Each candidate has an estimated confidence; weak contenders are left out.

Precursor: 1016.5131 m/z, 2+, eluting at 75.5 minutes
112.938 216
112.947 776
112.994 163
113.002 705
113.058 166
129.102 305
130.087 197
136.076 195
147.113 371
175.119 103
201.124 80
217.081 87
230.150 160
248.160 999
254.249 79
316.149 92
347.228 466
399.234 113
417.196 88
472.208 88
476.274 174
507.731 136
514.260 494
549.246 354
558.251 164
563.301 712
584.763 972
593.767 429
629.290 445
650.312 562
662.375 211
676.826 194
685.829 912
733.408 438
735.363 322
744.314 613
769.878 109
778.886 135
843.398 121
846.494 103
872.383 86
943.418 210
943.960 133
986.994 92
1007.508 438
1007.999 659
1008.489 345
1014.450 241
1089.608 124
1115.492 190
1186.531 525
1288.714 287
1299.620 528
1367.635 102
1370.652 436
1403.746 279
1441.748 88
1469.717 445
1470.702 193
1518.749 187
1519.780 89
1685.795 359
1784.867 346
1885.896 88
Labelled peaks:
| m/z | ion |
|---|---|
| 147.113 | y1+ +K |
| 248.160 | y2+ +T |
| 347.228 | y3+ +V |
| 476.274 | y4+ +E |
| 563.301 | y5+ +S |
| 662.375 | y6+ +V |
| 733.408 | y7+ +A |
| 846.494 | y8+ +I |
| 1089.608 | y11+ +ATA |
| 1288.714 | y14+ +AGA |
| 1403.746 | y15+ +D |
| 1518.749 | y16+ +D |
| 399.234 | b3+ +RLE |
| 514.260 | b4+ +D |
| 629.290 | b5+ +D |
| 744.314 | b6+ +D |
| 872.383 | b8+ +AG |
| 943.418 | b9+ +A |
| 1014.450 | b10+ +A |
| 507.731 | b10++ |
| 1115.492 | b11+ +T |
| 558.251 | b11++ |
| 1186.531 | b12+ +A |
| 593.767 | b12++ |
| 1299.620 | b13+ +I |
| 650.312 | b13++ |
| 1370.652 | b14+ +A |
| 685.829 | b14++ |
| 1469.717 | b15+ +V |
| 735.363 | b15++ |
| 778.886 | b16++ +S |
| 1685.795 | b17+ +E |
| 843.398 | b17++ |
| 1784.867 | b18+ +V |
| 1885.896 | b19+ +T |
| 129.102 | y1-H2O+ |
| 130.087 | y1-NH3+ |
| 230.150 | y2-H2O+ |
| 549.246 | b11-H2O++ |
| 584.763 | b12-H2O++ |
| 676.826 | b14-H2O++ |
| 769.878 | b16-H2O++ |
| 1007.508 | p-H2O++ |
| 1007.999 | p-NH3++ |
| 201.124 | VT internal |
| 217.081 | SE internal |
| 316.149 | VSE internal |
| 417.196 | SEVT internal |
Assignment: RLEDDDAGAATAIAVSEVTK 99%
Modifications: none; Molecular formula: C84H142N24O34; Calculated mass: 2031.0120 Da; Precursor mass error: -0.2 ppm; Intensity explained: 82%; Cleavages seen: 16 of 19; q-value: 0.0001; Measured neutral mass: 2031.012 Da; Order not shown by the fragments: R1-E3, A7-G8

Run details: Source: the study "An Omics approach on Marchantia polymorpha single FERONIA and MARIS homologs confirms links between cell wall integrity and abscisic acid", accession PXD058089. Taxonomy: Marchantia polymorpha. Experimental condition: run type: fraction series; material: thallus with rhizoids; pooled conditions: Tak-1, Tak-2, Mpfer-1, Mpmri-1; extract: strong cation exchange fractionation; fraction: SCX fraction 6. Digestion protease: trypsin. Mass spectrometer Q Exactive Plus, fragmentation HCD.